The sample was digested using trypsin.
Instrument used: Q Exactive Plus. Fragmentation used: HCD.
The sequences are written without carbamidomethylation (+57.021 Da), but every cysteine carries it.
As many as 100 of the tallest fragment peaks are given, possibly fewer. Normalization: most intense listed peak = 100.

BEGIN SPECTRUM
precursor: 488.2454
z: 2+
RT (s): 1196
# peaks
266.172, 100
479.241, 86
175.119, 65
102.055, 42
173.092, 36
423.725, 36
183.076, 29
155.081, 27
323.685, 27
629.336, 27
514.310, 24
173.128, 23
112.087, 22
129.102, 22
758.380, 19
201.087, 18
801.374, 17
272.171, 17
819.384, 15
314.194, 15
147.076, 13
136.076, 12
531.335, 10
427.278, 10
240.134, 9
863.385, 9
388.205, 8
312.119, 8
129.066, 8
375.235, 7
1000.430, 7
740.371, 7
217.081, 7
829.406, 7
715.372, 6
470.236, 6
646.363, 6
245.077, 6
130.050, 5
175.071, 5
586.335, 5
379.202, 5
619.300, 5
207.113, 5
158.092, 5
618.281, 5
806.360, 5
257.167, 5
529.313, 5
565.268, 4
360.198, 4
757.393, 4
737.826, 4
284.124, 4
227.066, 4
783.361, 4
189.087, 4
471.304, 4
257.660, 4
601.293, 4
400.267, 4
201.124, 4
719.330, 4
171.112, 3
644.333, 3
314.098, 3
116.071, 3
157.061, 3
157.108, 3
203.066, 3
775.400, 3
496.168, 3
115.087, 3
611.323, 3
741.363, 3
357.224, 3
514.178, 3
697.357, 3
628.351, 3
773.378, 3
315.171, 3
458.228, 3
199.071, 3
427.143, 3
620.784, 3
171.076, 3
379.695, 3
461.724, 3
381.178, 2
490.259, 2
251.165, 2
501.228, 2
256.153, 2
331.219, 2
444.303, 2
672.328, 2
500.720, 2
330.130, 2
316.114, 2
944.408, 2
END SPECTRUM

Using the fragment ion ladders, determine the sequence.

The precursor at m/z 488.2454, charge 2+, has a neutral mass of 974.476 Da.

Series: y; read from: C-terminus; start: water plus a proton (19.018):
y1 175.119: +156.101 = R
y2 331.219: +156.100 = R
y3 444.303: +113.084 = L/I
y4 531.335: +87.032 = S
y5 646.363: +115.028 = D
y6 775.400: +129.037 = E
From: last y ion; to: whole peptide (MH+); difference: 200.08 = a gap consistent with A + E

With a proton (1.007) as the starting point, the b ladder from the N-terminus reads:
b2 201.087: +200.080 = a gap consistent with A + E
b3 330.130: +129.043 = E
b(n) 801.374: +471.244 = an unresolved gap
Interval from the last b ion to the full peptide (MH+ less H2O): 156.10 = R

These steps get as far as {200.080}EDSLRR, leaving the gaps open. Read L as L or I.

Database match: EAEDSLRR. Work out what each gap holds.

The gap of 200.080 is EA, calculated 200.080.
Its calculated mass is 974.478 Da, and the precursor gives 974.476.

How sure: secure, 99%
What each peak is: 266.172 -> y4++, 479.241 -> p-H2O++, 175.119 -> y1, 102.055 -> a1, 173.092 -> a2, 423.725 -> y7++, 183.076 -> b2-H2O, 323.685 -> y5++, 629.336 -> y5-NH3, 514.310 -> y4-NH3, 173.128 -> internal SL-CO, 112.087 -> Imm-R-NH3, 758.380 -> y6-NH3, 201.087 -> b2, 801.374 -> b7, 314.194 -> y2-NH3, 531.335 -> y4, 427.278 -> y3-NH3, 388.205 -> y6++, 312.119 -> b3-H2O, 217.081 -> internal ED-CO, 646.363 -> y5, 245.077 -> internal ED, 175.071 -> internal DS-CO, 379.202 -> y6-H2O++, 158.092 -> y1-NH3, 257.167 -> y4-H2O++, 757.393 -> y6-H2O, 227.066 -> internal ED-H2O, 783.361 -> b7-H2O, 257.660 -> y4-NH3++, 201.124 -> internal SL, 157.108 -> y1-H2O, 203.066 -> internal DS, 775.400 -> y6, 357.224 -> internal SLR, 514.178 -> b5-H2O, 628.351 -> y5-H2O, 773.378 -> a7, 315.171 -> y5-NH3++, 427.143 -> b4-H2O, 379.695 -> y6-NH3++, 331.219 -> y2, 444.303 -> y3, 330.130 -> b3, 316.114 -> internal AED